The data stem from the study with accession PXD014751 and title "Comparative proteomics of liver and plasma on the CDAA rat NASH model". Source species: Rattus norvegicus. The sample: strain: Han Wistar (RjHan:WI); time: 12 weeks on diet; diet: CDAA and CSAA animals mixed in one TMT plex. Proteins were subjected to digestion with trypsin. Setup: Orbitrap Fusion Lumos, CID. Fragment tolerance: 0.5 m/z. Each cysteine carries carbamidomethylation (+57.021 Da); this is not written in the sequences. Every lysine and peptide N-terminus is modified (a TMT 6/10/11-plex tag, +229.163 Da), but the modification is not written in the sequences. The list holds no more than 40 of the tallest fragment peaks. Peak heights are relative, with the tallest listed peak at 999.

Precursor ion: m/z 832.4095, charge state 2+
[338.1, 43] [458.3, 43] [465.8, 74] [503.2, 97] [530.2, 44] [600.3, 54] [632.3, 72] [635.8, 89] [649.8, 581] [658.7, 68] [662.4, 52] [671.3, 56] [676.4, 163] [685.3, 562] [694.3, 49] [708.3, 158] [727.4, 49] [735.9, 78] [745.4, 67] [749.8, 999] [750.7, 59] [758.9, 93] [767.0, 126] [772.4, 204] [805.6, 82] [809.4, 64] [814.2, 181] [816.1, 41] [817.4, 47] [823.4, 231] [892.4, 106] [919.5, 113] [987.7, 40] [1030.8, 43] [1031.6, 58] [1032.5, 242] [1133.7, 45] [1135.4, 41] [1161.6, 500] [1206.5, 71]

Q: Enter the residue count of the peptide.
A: 13 residues.

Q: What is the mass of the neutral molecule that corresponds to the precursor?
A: 1662.804 Da; that is (m/z − 1.00728) times 2.

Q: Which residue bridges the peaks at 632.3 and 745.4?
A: Peak-to-peak difference 113.1; matches leucine or isoleucine (L/I), residue mass 113.1.

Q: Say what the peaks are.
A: [(503.2, "y4"), (632.3, "y5 +E"), (745.4, "y6 +I"), (892.4, "y7 +F"), (1135.4, "y10 +AGD"), (1206.5, "y11 +A"), (458.3, "b2 +DI"), (600.3, "b4 +AA"), (772.4, "b6 +GD"), (919.5, "b7 +F"), (1032.5, "b8 +I"), (1161.6, "b9 +E"), (649.8, "b10 2+ +H"), (685.3, "b11 2+ +A"), (749.8, "b12 2+ +E"), (727.4, "y6-H2O"), (676.4, "b11-H2O 2+"), (1133.7, "a9"), (823.4, "precursor-H2O 2+")]

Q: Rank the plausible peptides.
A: DIAAGDFIEHAEF (secure, 99%)

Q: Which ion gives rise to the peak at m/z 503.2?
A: Peak m/z 503.2 -> y4: the last 4 residues (HAEF), charge 1+.

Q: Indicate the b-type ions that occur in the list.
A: b2, b4, b6, b7, b8, b9, b10, b11 and b12.

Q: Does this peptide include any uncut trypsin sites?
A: The peptide contains none.